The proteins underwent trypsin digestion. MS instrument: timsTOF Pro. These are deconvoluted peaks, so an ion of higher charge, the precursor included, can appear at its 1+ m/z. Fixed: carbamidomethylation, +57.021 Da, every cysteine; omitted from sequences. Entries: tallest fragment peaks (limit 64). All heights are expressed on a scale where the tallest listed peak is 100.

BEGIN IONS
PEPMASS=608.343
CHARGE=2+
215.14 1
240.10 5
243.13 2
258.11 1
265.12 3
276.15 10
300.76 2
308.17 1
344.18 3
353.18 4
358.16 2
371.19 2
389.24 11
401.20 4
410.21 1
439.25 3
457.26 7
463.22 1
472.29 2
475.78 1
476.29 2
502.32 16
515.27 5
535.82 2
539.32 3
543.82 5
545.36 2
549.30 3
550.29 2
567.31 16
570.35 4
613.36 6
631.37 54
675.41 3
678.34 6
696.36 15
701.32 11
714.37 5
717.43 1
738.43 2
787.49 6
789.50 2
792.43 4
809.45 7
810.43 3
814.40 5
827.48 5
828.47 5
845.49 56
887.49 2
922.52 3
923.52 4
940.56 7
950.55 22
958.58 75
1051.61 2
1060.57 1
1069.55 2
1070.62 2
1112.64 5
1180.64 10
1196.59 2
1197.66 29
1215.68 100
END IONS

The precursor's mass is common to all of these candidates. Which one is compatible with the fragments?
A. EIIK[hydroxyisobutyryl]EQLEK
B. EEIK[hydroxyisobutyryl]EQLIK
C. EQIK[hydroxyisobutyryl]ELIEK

C, which is EQIK[hydroxyisobutyryl]ELIEK.

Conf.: 0.90
Fragment assignments: 240.10 [b2-H2O], 243.13 [internal EL], 258.11 [b2], 276.15 [y2], 344.18 [internal K[hydroxyisobutyryl]E], 353.18 [b3-H2O], 371.19 [b3], 389.24 [y3], 439.25 [internal IK[hydroxyisobutyryl]E-H2O], 457.26 [internal IK[hydroxyisobutyryl]E], 502.32 [y4], 543.82 [y8 2+], 567.31 [b4-H2O], 570.35 [internal IK[hydroxyisobutyryl]EL], 613.36 [y5-H2O], 631.37 [y5], 696.36 [b5-H2O], 714.37 [b5], 827.48 [y6-H2O], 828.47 [y6-NH3], 845.49 [y6], 922.52 [b7-H2O], 940.56 [y7-H2O], 958.58 [y7], 1215.68 [p]